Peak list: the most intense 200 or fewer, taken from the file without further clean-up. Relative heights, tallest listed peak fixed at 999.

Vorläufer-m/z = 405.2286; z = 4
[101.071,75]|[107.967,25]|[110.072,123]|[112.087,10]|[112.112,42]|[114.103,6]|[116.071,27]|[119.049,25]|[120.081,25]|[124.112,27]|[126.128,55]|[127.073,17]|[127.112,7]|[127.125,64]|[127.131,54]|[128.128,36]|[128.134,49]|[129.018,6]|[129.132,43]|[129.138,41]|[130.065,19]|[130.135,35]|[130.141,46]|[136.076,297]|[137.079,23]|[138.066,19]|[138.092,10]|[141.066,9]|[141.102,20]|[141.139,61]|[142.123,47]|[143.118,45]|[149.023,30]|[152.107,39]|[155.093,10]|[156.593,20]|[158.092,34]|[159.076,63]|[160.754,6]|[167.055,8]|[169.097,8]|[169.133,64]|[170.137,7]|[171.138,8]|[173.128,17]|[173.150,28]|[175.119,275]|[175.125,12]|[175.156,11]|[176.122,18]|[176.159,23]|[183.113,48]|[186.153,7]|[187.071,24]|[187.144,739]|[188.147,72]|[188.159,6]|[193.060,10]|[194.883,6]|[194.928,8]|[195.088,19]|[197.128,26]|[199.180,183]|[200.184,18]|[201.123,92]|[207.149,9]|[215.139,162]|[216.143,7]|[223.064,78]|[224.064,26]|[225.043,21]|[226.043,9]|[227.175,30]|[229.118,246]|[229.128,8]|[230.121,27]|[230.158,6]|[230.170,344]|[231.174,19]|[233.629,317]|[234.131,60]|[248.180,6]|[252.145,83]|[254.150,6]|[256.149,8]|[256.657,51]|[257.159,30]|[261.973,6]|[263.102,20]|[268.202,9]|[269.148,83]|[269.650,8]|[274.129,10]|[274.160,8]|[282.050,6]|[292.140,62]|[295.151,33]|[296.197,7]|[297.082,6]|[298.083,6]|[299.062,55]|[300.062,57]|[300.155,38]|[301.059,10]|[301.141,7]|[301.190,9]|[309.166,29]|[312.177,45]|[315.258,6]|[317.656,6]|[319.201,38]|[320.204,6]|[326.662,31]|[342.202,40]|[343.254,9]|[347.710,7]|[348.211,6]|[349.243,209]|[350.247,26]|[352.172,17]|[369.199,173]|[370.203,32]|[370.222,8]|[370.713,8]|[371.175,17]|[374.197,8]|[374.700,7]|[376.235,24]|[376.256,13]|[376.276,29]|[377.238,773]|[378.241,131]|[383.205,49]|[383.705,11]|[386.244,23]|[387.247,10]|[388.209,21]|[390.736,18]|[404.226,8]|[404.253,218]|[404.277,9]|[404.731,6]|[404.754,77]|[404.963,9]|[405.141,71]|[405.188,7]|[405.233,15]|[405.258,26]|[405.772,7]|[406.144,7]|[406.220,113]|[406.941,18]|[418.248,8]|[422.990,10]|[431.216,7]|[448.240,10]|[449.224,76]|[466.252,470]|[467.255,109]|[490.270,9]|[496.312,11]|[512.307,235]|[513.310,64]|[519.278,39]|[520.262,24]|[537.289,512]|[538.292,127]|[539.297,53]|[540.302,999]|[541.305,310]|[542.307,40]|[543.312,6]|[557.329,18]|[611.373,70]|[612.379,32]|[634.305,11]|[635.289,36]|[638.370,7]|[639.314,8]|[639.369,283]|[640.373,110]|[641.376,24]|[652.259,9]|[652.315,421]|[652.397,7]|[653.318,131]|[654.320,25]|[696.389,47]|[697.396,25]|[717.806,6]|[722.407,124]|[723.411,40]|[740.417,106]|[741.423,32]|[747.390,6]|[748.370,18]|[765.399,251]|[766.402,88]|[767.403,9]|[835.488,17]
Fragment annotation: y1 +R = 175.119, y2 +H = 312.177, y2^2 = 156.593, y3 +G = 369.199, y4 +P = 466.252, y4^2 = 233.629, y5 +A = 537.289, y5^2 = 269.148, y6 +D = 652.315, y6^2 = 326.662, y7 +I = 765.399, y7^2 = 383.205, y9^2 +TI = 490.270, b1 +(+229.16)-F = 377.238, b2 +Y = 540.302, b3 +V = 639.369, b4 +T = 740.417, y1-17 = 158.092, y2-17 = 295.151, y3-17 = 352.172, y4-18 = 448.240, y4-17 = 449.224, y5-17 = 520.262, y6-18 = 634.305, y6-17 = 635.289, y6-18^2 = 317.656, y7-18 = 747.390, y7-17 = 748.370, y7-18^2 = 374.197, b5-18 = 835.488, a1 = 349.243, a2 = 512.307, a3 = 611.373, internal AP-28 = 141.102, internal DA-28 = 159.076, internal AP = 169.097, internal VT-28 = 173.128, internal VT-18 = 183.113, internal DA = 187.071, internal TI-28 = 187.144, internal GH = 195.088, internal TI-18 = 197.128, internal II-28 = 199.180, internal VT = 201.123, internal TI = 215.139, internal II = 227.175, internal ID = 229.118, internal PGH = 292.140, internal IDA = 300.155, internal IID = 342.202, immonium H = 110.072, immonium R-17 = 112.087, immonium F = 120.081, immonium Y = 136.076, whole tag = 230.170, reporter ion = 126.128, reporter ion = 127.125, reporter ion = 127.131, reporter ion = 128.128, reporter ion = 128.134, reporter ion = 129.132, reporter ion = 129.138, reporter ion = 130.135, reporter ion = 130.141, immonium Y iso1 = 137.079, y1 iso1 = 176.122, internal TI-28 iso1 = 188.147, internal II-28 iso1 = 200.184, internal TI iso1 = 216.143, internal ID iso1 = 230.121, whole tag iso1 = 231.174, y4^2 iso1 = 234.131, y5^2 iso1 = 269.650, a1 iso1 = 350.247, y3 iso1 = 370.203, y7-18^2 iso1 = 374.700, b1 iso1 = 378.241, y7^2 iso1 = 383.705, y4 iso1 = 467.255, a2 iso1 = 513.310, y5 iso1 = 538.292, y5 iso2 = 539.297, b2 iso1 = 541.305, b2 iso2 = 542.307, b2 iso3 = 543.312, a3 iso1 = 612.379, b3 iso1 = 640.373, b3 iso2 = 641.376, y6 iso1 = 653.318, y6 iso2 = 654.320, b4 iso1 = 741.423, y7 iso1 = 766.402, y7 iso2 = 767.403
Candidate: (+229.16)-FYVTIIDAPGHR, probability 0.99
Molecular formula: C73[13C]4H117N18[15N]O19 | Monoisotopic mass: 1616.8878 Da | Intensity explained: 80% | Cleavages seen: 11 of 11 | Measured neutral mass: 1616.885 Da

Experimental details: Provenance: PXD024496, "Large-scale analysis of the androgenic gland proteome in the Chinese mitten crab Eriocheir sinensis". The sample is from Eriocheir sinensis. Experimental condition: material: androgenic gland. Proteolytic enzyme: trypsin. Instrument = Q Exactive HF; fragmentation = HCD.